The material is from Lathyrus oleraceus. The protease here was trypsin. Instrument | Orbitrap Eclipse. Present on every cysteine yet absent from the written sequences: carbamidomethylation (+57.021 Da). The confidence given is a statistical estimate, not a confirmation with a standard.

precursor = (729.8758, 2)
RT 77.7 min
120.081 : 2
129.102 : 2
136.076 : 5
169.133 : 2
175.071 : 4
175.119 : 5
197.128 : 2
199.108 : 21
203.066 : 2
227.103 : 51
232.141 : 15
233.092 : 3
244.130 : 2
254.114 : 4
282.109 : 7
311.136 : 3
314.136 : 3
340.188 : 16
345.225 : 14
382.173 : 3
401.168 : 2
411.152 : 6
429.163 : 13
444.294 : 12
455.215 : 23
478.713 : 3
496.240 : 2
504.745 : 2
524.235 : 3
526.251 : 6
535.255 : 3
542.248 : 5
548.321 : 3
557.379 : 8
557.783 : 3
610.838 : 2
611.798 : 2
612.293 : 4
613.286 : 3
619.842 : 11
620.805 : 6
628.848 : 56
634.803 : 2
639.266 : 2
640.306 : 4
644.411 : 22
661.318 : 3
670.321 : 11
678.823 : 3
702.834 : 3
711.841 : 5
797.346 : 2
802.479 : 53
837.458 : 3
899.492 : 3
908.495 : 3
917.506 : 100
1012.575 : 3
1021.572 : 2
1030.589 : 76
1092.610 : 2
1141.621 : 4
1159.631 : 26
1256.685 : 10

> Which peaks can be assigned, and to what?
y(1) +R 175.119, y(2) +G 232.141, y(3) +I 345.225, y(4) +V 444.294, y(5) +L 557.379, y(6) +S 644.411, y(8) +AS 802.479, y(9) +D 917.506, y(10) +L 1030.589, y(11) +E 1159.631, y(12) +P 1256.685, y(12)^2 628.848, b(2) +DS 203.066, b(4) +PE 429.163, b(5) +L 542.248, y(9)-H2O 899.492, y(10)-H2O 1012.575, y(11)-H2O 1141.621, y(12)-H2O^2 619.842, b(3)-H2O 282.109, b(4)-H2O 411.152, b(5)-H2O 524.235, b(6)-H2O 639.266, a(2) 175.071, a(4) 401.168, internal-PE-CO 199.108, internal-PE 227.103, internal-SPE 314.136, internal-PEL 340.188, internal-PELD 455.215, internal-PELDA 526.251, internal-PELDAS 613.286

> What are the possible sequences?
DSPELDASSLVIGR 0.99

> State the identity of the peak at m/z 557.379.
m/z 557.379 is due to y(5), that is, the last 5 residues (LVIGR), charge 1+.

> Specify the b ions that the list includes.
b2, b4 and b5.

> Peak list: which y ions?
y1, y2, y3, y4, y5, y6, y8, y9, y10, y11 and y12.